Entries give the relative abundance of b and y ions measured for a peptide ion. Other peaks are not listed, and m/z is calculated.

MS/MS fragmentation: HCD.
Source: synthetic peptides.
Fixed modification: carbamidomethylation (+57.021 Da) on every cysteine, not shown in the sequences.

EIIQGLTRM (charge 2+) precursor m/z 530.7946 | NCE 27
ion at 150.058, 24 y1
ion at 243.134, 409 b2
ion at 260.649, 4 y4^2+
ion at 306.159, 64 y2
ion at 353.189, 107 y6^2+
ion at 356.218, 80 b3
ion at 407.207, 155 y3
ion at 409.731, 258 y7^2+
ion at 456.269, 15 b8^2+
ion at 466.273, 29 y8^2+
ion at 484.277, 23 b4
ion at 520.291, 86 y4
ion at 541.298, 17 b5
ion at 577.313, 1000 y5
ion at 705.371, 740 y6
ion at 818.455, 505 y7
ion at 911.531, 9 b8
ion at 931.539, 8 y8

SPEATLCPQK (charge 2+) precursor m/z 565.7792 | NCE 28
ion at 147.113, 121 y1
ion at 185.092, 445 b2
ion at 275.171, 34 y2
ion at 314.135, 378 b3
ion at 372.224, 600 y3
ion at 373.697, 17 y6^2+
ion at 385.172, 209 b4
ion at 473.737, 11 y8^2+
ion at 486.219, 108 b5
ion at 522.263, 1000 y9^2+
ion at 532.255, 361 y4
ion at 599.304, 55 b6
ion at 645.339, 288 y5
ion at 746.387, 625 y6
ion at 759.334, 87 b7
ion at 817.424, 752 y7
ion at 946.466, 605 y8
ion at 984.445, 16 b9
ion at 1043.519, 12 y9

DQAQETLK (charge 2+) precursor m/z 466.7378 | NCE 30
ion at 147.113, 426 y1
ion at 244.093, 537 b2
ion at 260.197, 105 y2
ion at 315.130, 101 b3
ion at 361.245, 172 y3
ion at 490.287, 284 y4
ion at 618.346, 255 y5
ion at 689.383, 1000 y6

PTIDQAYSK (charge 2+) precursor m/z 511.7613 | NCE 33
ion at 147.113, 783 y1
ion at 199.108, 831 b2
ion at 234.145, 398 y2
ion at 397.208, 280 y3
ion at 427.219, 129 b4
ion at 468.245, 206 y4
ion at 596.304, 333 y5
ion at 626.314, 130 b6
ion at 711.331, 627 y6
ion at 824.415, 962 y7
ion at 925.463, 1000 y8

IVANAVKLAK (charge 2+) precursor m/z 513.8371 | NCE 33
ion at 147.113, 206 y1
ion at 213.160, 799 b2
ion at 218.150, 87 y2
ion at 284.197, 100 b3
ion at 315.221, 10 y6^2+
ion at 331.234, 121 y3
ion at 372.242, 102 y7^2+
ion at 398.240, 28 b4
ion at 407.761, 333 y8^2+
ion at 457.295, 306 y9^2+
ion at 459.329, 196 y4
ion at 469.277, 48 b5
ion at 558.397, 136 y5
ion at 568.345, 17 b6
ion at 629.434, 164 y6
ion at 696.440, 31 b7
ion at 743.477, 241 y7
ion at 809.524, 20 b8
ion at 814.515, 1000 y8
ion at 880.561, 10 b9
ion at 913.583, 142 y9

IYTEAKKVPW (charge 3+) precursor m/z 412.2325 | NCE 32
ion at 205.097, 153 y1
ion at 277.155, 27 b2
ion at 302.150, 1000 y2
ion at 364.726, 51 y6^2+
ion at 401.218, 42 y3
ion at 429.248, 46 y7^2+
ion at 479.771, 238 y8^2+
ion at 529.313, 43 y4
ion at 561.303, 138 y9^2+
ion at 657.408, 256 y5
ion at 728.445, 67 y6
ion at 857.488, 32 y7
ion at 958.536, 22 y8

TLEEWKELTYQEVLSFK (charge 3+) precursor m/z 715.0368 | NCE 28
ion at 147.113, 140 y1
ion at 215.139, 623 b2
ion at 294.181, 96 y2
ion at 344.182, 108 b3
ion at 381.213, 305 y3
ion at 473.224, 52 b4
ion at 494.297, 157 y4
ion at 507.269, 96 y8^2+
ion at 593.366, 184 y5
ion at 722.408, 375 y6
ion at 742.903, 97 y12^2+
ion at 787.398, 35 b6
ion at 835.943, 246 y13^2+
ion at 850.467, 358 y7
ion at 900.464, 245 y14^2+
ion at 916.441, 141 b7
ion at 964.986, 1000 y15^2+
ion at 1013.530, 203 y8
ion at 1021.528, 107 y16^2+
ion at 1029.525, 128 b8
ion at 1114.578, 165 y9
ion at 1130.573, 147 b9
ion at 1227.662, 88 y10
ion at 1356.705, 52 y11

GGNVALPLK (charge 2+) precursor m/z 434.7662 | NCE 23
ion at 115.050, 60 b2
ion at 147.113, 163 y1
ion at 229.093, 294 b3
ion at 260.197, 33 y2
ion at 320.723, 12 y6^2+
ion at 328.162, 208 b4
ion at 357.250, 478 y3
ion at 377.745, 77 y7^2+
ion at 399.199, 78 b5
ion at 470.334, 302 y4
ion at 512.283, 80 b6
ion at 541.371, 1000 y5
ion at 640.439, 183 y6
ion at 754.482, 34 y7

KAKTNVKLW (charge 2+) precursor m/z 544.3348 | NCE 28
ion at 200.139, 79 b2
ion at 205.097, 325 y1
ion at 318.181, 373 y2
ion at 328.234, 74 b3
ion at 385.748, 168 b7^2+
ion at 429.282, 19 b4
ion at 442.290, 1000 b8^2+
ion at 444.769, 130 y7^2+
ion at 446.276, 56 y3
ion at 480.287, 52 y8^2+
ion at 543.325, 32 b5
ion at 642.393, 238 b6
ion at 659.388, 24 y5
ion at 760.435, 101 y6
ion at 770.488, 343 b7
ion at 883.572, 166 b8
ion at 888.530, 115 y7
ion at 959.567, 147 y8

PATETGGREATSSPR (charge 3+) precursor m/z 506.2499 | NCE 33
ion at 169.097, 245 b2
ion at 175.119, 64 y1
ion at 270.145, 73 b3
ion at 509.257, 113 y10^2+
ion at 559.781, 274 y11^2+
ion at 624.302, 294 y12^2+
ion at 674.826, 981 y13^2+
ion at 710.345, 1000 y14^2+

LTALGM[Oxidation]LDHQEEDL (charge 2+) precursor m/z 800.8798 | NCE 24
ion at 132.102, 95 y1
ion at 215.139, 348 b2
ion at 247.129, 341 y2
ion at 286.176, 388 b3
ion at 376.171, 127 y3
ion at 399.260, 215 b4
ion at 456.282, 56 b5
ion at 505.214, 29 y4
ion at 548.776, 27 b10^2+
ion at 573.243, 5 y9^2+
ion at 601.753, 18 y10^2+
ion at 603.317, 64 b6
ion at 613.298, 165 b11^2+
ion at 633.273, 43 y5
ion at 658.295, 104 y11^2+
ion at 677.819, 412 b12^2+
ion at 693.814, 231 y12^2+
ion at 716.401, 45 b7
ion at 735.332, 1000 b13^2+
ion at 744.338, 114 y13^2+
ion at 770.332, 114 y6
ion at 831.428, 57 b8
ion at 885.358, 114 y7
ion at 968.487, 37 b9
ion at 998.443, 102 y8
ion at 1096.546, 55 b10
ion at 1145.478, 93 y9
ion at 1202.499, 550 y10
ion at 1225.588, 176 b11
ion at 1315.583, 161 y11
ion at 1354.631, 126 b12
ion at 1386.621, 187 y12
ion at 1469.658, 53 b13
ion at 1487.668, 31 y13

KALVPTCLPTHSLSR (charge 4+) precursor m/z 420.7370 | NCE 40
ion at 175.119, 1000 y1
ion at 200.139, 81 b2
ion at 262.151, 106 y2
ion at 300.167, 452 y5^2+
ion at 313.223, 282 b3
ion at 350.690, 134 y6^2+
ion at 375.235, 168 y3
ion at 399.217, 454 y7^2+
ion at 412.292, 702 b4
ion at 462.267, 842 y4
ion at 599.326, 434 y5
ion at 700.374, 264 y6
ion at 753.411, 47 b14^2+
ion at 797.426, 924 y7
ion at 910.510, 74 y8